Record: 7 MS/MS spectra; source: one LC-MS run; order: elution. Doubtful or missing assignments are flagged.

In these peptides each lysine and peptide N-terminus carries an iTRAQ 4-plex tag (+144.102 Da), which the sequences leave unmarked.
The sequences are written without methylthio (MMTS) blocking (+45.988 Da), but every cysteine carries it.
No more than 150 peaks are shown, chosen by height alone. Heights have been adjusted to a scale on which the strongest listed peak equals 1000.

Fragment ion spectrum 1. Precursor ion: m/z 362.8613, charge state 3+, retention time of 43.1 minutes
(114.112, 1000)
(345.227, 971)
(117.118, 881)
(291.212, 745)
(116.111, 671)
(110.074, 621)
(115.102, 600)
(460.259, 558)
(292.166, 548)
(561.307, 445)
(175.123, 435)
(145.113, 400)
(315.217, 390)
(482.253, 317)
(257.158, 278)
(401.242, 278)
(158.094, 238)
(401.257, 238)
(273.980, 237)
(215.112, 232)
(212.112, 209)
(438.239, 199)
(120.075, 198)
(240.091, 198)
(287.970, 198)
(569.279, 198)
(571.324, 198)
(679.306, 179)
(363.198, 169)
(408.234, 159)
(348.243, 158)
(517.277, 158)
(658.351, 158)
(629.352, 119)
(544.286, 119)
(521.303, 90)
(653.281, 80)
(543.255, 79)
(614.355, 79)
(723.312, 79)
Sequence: FHPTDLGR (confidence 0.75) / something unlisted (confidence 0.25)
Matched peaks: reporter at 114.112; y(3) at 345.227; reporter at 117.118; reporter at 116.111; imm(H) at 110.074; reporter at 115.102; y(4) at 460.259; y(5) at 561.307; a(2) at 401.242; y(1)-NH3 at 158.094; y(2)-NH3 at 215.112; y(6) at 658.351

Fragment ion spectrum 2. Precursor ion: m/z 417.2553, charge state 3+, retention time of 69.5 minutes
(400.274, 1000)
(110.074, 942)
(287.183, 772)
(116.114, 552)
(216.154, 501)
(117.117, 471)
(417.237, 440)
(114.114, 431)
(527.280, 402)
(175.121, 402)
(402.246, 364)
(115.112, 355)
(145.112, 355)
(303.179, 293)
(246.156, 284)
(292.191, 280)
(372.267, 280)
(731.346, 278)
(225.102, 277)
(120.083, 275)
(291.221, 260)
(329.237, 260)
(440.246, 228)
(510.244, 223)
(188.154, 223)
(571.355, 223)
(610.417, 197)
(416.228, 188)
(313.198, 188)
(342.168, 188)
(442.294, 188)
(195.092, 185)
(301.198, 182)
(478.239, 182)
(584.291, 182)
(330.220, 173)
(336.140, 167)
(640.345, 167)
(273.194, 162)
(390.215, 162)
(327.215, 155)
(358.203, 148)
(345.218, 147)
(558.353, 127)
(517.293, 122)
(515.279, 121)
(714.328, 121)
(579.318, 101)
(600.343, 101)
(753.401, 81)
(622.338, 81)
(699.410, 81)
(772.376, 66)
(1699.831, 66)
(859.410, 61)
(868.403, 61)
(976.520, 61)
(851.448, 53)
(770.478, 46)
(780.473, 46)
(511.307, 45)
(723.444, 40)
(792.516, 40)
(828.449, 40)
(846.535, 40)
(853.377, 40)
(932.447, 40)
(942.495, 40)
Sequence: AALPLLSHGAR (confidence 0.80) / something unlisted (confidence 0.20)
Matched peaks: b(3) at 400.274; imm(H) at 110.074; b(2) at 287.183; reporter at 116.114; reporter at 117.117; reporter at 114.114; y(5) at 527.280; y(1) at 175.121; reporter at 115.112; whole tag at 145.112; y(3) at 303.179; y(2) at 246.156; a(3) at 372.267; y(4) at 440.246; y(5)-NH3 at 510.244; a(1) at 188.154; b(5) at 610.417; y(6) at 640.345; y(6)-H2O at 622.338; b(7)-H2O at 792.516

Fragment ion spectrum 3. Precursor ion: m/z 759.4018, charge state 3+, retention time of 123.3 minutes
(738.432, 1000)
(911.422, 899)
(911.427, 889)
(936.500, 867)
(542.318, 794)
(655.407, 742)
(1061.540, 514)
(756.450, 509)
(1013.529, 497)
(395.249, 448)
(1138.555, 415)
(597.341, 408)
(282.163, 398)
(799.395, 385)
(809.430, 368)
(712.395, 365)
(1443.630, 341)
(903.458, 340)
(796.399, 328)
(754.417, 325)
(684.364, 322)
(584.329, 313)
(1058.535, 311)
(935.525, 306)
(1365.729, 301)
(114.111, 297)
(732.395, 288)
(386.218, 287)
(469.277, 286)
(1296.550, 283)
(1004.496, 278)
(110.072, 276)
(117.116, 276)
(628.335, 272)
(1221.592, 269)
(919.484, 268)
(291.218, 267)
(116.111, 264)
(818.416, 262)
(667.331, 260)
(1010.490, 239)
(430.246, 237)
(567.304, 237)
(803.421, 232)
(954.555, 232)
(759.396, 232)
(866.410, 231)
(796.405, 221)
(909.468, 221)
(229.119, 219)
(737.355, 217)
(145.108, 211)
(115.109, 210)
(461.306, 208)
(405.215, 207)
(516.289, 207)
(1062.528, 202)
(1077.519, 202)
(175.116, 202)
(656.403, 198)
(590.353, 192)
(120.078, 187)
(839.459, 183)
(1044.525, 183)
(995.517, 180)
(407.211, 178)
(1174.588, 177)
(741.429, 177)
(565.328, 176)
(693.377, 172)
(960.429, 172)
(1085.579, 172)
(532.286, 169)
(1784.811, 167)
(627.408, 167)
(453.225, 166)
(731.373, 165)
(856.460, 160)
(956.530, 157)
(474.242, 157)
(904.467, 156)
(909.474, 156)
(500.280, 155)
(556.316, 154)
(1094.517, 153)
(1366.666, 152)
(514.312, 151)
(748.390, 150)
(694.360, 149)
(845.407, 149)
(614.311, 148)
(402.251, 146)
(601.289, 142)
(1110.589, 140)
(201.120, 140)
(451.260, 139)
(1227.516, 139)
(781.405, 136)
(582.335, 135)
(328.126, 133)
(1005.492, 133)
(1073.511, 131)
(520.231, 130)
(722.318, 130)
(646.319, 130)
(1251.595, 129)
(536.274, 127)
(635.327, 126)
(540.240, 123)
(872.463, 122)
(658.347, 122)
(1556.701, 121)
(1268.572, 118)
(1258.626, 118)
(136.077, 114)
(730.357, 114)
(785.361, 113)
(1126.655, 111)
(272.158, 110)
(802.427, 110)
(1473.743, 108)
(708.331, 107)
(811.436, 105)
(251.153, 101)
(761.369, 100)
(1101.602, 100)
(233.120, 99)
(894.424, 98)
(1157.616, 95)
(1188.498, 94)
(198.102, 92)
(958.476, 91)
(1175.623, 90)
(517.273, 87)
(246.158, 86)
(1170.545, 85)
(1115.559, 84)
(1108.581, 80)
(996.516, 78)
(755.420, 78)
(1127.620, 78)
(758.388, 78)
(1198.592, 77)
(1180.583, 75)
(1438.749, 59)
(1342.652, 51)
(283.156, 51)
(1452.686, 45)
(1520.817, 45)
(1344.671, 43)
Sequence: no confident match

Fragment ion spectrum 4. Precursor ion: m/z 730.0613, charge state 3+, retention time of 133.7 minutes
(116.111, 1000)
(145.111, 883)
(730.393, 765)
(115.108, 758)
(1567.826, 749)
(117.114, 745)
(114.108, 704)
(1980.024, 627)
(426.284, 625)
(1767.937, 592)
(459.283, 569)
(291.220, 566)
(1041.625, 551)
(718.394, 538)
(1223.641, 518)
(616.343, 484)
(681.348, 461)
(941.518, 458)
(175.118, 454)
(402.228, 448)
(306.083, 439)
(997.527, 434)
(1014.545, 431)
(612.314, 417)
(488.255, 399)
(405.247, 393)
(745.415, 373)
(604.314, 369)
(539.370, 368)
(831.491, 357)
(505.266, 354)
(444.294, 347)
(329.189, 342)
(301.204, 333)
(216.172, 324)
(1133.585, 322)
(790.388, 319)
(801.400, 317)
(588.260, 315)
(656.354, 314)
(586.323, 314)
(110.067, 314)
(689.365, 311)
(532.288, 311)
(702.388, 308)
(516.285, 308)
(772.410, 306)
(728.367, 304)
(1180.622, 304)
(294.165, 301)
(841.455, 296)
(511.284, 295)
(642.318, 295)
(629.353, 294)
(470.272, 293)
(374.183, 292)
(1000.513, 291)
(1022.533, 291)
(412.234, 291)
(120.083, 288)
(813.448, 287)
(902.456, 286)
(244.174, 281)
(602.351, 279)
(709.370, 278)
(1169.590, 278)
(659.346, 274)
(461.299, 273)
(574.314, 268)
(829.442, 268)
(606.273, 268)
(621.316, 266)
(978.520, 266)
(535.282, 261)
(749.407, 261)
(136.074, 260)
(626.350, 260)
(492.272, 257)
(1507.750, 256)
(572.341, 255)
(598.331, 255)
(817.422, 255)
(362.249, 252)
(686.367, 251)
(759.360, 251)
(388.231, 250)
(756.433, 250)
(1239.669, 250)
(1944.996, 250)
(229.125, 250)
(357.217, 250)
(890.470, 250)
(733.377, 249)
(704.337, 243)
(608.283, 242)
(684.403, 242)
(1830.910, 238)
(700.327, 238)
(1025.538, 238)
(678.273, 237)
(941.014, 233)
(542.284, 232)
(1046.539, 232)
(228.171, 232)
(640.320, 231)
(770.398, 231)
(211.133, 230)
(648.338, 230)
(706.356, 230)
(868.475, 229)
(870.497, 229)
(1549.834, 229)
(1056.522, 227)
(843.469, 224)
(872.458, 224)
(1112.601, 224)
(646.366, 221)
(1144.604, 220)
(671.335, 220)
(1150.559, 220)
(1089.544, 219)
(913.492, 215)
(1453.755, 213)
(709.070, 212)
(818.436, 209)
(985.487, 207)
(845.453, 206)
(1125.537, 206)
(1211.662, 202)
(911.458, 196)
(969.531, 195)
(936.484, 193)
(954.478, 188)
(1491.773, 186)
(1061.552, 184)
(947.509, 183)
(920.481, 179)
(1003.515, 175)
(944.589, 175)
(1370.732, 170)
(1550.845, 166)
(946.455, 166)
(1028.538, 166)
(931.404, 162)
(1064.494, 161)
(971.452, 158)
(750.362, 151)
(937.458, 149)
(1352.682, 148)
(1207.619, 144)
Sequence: unknown

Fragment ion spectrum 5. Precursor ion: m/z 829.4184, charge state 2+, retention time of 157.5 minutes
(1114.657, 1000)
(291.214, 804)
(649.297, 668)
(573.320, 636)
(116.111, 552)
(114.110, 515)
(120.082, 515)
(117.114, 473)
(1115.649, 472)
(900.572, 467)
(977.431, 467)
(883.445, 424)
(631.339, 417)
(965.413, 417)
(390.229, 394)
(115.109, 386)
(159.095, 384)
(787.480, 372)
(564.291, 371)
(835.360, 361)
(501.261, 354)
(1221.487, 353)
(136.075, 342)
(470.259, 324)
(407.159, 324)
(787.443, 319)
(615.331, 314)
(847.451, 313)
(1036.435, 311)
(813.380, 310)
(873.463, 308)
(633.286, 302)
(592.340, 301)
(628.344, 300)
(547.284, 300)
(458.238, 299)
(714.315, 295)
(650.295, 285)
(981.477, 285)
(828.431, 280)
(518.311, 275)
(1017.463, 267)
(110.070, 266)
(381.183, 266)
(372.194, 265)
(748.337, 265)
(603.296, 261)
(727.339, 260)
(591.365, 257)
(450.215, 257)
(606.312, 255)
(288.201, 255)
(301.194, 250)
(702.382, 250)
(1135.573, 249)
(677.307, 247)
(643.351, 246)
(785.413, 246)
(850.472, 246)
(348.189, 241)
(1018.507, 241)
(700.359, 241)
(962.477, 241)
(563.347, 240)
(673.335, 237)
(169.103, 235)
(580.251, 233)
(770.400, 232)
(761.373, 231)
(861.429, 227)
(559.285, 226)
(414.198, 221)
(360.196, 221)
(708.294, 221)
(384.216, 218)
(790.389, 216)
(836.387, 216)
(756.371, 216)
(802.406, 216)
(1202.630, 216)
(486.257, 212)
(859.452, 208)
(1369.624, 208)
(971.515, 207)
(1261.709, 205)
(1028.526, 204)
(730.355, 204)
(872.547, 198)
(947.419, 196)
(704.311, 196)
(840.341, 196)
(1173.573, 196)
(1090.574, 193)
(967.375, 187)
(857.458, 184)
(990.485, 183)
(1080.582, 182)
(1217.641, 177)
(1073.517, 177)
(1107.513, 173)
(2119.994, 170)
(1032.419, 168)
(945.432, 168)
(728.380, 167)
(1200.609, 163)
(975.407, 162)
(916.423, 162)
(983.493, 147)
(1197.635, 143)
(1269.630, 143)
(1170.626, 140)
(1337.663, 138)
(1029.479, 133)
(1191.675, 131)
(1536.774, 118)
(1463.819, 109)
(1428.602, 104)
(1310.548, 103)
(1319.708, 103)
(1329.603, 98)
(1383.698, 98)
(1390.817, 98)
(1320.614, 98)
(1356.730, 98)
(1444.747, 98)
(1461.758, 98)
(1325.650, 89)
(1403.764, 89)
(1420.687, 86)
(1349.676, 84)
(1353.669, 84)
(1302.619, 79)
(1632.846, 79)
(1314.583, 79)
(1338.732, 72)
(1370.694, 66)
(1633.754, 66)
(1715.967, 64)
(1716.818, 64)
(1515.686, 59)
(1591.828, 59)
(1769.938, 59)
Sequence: none found

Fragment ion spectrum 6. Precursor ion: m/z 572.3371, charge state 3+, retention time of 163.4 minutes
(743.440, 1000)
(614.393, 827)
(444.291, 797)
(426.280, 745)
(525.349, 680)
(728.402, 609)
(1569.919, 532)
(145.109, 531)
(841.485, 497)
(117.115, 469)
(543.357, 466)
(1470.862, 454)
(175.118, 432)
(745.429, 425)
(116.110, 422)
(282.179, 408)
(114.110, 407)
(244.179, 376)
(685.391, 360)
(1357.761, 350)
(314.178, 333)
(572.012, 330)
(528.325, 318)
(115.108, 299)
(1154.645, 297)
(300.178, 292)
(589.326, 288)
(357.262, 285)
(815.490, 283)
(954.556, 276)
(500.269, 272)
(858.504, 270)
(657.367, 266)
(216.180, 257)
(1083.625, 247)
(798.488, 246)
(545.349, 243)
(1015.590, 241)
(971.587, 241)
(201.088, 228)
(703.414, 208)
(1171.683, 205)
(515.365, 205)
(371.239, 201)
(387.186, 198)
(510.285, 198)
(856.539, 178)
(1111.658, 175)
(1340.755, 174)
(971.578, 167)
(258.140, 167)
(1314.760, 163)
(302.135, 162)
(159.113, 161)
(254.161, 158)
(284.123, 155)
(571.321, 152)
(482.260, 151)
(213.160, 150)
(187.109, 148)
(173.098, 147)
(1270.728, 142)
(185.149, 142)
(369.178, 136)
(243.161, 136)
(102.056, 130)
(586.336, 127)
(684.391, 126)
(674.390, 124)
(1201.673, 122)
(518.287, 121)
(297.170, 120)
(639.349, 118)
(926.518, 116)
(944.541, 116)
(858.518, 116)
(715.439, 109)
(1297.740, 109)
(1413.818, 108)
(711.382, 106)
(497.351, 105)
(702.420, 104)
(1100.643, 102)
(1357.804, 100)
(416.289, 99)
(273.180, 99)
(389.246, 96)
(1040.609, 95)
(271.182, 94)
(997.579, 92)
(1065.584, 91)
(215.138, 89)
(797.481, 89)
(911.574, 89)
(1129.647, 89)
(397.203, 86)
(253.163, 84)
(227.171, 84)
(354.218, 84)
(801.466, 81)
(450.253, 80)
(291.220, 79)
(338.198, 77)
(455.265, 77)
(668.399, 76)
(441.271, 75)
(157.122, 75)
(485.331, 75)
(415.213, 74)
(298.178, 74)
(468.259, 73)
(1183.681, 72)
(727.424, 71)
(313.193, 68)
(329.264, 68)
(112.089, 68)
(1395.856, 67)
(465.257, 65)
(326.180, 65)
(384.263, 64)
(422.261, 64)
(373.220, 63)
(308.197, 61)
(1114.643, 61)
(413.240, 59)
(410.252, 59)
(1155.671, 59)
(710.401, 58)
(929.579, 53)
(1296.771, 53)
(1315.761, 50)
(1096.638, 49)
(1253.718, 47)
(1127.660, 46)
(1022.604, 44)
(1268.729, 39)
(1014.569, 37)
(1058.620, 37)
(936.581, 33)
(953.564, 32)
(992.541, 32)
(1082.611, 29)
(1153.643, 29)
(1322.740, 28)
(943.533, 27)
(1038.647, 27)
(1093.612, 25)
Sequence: not identified

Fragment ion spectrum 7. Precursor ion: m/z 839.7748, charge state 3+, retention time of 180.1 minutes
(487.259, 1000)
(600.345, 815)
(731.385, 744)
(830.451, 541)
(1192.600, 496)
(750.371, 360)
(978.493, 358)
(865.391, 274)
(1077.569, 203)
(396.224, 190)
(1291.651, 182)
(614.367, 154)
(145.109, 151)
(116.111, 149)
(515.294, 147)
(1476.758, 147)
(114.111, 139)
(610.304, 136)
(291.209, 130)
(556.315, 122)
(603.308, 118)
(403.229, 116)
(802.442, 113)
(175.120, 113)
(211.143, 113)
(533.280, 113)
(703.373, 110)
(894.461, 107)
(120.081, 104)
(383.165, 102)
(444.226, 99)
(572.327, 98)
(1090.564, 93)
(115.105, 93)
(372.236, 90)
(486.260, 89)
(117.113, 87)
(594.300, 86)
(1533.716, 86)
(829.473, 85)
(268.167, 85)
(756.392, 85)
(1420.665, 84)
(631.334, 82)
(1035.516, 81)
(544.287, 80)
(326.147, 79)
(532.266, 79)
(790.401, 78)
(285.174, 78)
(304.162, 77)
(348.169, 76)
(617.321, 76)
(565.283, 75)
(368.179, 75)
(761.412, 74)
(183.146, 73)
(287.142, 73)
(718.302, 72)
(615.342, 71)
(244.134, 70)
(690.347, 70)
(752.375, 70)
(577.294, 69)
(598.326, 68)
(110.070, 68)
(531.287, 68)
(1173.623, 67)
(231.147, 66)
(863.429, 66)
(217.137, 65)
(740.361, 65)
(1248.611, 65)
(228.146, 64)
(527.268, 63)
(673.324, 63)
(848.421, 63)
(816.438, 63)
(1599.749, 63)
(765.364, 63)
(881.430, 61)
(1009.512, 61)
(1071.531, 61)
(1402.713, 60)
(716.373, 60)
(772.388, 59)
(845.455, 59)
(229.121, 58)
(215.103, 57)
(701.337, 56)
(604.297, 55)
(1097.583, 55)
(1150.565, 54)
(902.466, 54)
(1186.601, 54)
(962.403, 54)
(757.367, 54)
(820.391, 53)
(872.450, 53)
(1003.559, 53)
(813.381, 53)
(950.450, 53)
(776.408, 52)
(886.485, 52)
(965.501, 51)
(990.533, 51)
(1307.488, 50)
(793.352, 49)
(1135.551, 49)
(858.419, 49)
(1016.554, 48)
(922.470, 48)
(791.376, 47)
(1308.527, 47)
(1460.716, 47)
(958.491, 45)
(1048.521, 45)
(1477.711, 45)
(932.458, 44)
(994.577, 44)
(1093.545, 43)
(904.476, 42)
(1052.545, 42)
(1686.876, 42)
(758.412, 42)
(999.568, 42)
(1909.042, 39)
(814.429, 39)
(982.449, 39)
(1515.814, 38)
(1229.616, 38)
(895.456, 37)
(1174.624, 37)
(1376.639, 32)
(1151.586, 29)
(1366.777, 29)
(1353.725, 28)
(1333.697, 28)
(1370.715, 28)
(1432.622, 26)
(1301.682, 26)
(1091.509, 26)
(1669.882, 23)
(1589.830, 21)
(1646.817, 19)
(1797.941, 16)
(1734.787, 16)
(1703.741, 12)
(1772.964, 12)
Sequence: VQDIMVPLGQVDVLDFAEVER with an M+1 precursor (confidence 0.90)
Bonds covered: 18 of 20; Order not shown by the fragments: V1-Q2, G9-Q10
Matched peaks: b(3) at 487.259; b(4) at 600.345; b(5) at 731.385; b(6) at 830.451; y(10) at 1192.600; y(6) at 750.371; y(8) at 978.493; y(7) at 865.391; y(9) at 1077.569; internal PLGQ at 396.224; y(11) at 1291.651; whole tag at 145.109; reporter at 116.111; y(13) at 1476.758; reporter at 114.111; y(5) at 603.308; y(3) at 403.229; y(1) at 175.120; internal PL at 211.143; imm(F) at 120.081; reporter at 115.105; b(2) at 372.236; reporter at 117.113; internal PLG at 268.167; y(4) at 532.266; y(2) at 304.162; y(12)-NH3 at 1402.713; internal VD at 215.103; y(15) at 1686.876; y(14) at 1589.830

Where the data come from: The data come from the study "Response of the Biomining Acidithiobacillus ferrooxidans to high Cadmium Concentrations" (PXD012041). Biological source: Acidithiobacillus ferrooxidans ATCC 53993. Experimental condition: strain: ATCC 53993; material: cells; itraq mix: control (114), adapted to 100 mM CdSO4 (115), 60 min shock in 75 mM CdSO4 (116). The peptides result from digestion with trypsin. Acquired on TripleTOF 5600.